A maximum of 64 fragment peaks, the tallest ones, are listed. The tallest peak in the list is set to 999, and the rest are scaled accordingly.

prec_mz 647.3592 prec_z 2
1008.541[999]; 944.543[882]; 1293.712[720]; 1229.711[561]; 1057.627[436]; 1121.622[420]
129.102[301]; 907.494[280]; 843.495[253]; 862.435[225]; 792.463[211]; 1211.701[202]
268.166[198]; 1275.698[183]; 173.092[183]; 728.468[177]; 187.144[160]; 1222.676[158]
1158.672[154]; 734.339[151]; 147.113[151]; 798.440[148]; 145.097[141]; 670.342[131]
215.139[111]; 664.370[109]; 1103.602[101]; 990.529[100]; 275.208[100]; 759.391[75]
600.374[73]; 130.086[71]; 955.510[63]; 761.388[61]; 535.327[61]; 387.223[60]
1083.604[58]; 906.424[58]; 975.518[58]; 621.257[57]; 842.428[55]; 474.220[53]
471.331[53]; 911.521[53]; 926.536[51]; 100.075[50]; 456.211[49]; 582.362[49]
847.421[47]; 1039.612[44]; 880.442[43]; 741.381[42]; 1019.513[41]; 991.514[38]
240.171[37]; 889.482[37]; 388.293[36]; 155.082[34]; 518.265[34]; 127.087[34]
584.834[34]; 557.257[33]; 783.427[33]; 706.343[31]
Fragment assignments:
129.102 → y1-H2O
130.086 → y1-NH3
145.097 → a2
147.113 → y1
155.082 → b2-H2O
173.092 → b2
268.166 → b3-H2O
275.208 → y2
387.223 → b4
388.293 → y3
471.331 → y4-CH4SO
474.220 → internal TDKE
518.265 → internal KEM(+15.99)L
535.327 → y4
600.374 → y5-CH4SO
664.370 → y5
728.468 → y6-CH4SO
741.381 → b7-H2O
759.391 → b7
792.463 → y6
842.428 → b8-CH4SO
843.495 → y7-CH4SO
889.482 → y7-H2O
906.424 → b8
907.494 → y7
944.543 → y8-CH4SO
955.510 → b9-CH4SO
990.529 → y8-H2O
991.514 → y8-NH3
1008.541 → y8
1019.513 → b9
1057.627 → y9-CH4SO
1083.604 → b10-CH4SO
1103.602 → y9-H2O
1121.622 → y9
1158.672 → y10-CH4SO
1222.676 → y10
1293.712 → precursor
Match: ATITDKEM(+15.99)LKK - 99%
PTMs: oxidation on M8; Elemental formula: C55H100N14O19S; Error: +2.2 ppm; Intensity explained: 73%; Taxon: Homo sapiens; Neutral mass: 1292.704 Da; Stretches of unproven order: none

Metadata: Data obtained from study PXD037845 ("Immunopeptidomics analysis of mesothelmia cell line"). The sample analysed here came from Homo sapiens. Digestion enzyme: none used. The peptides were measured on Orbitrap Fusion.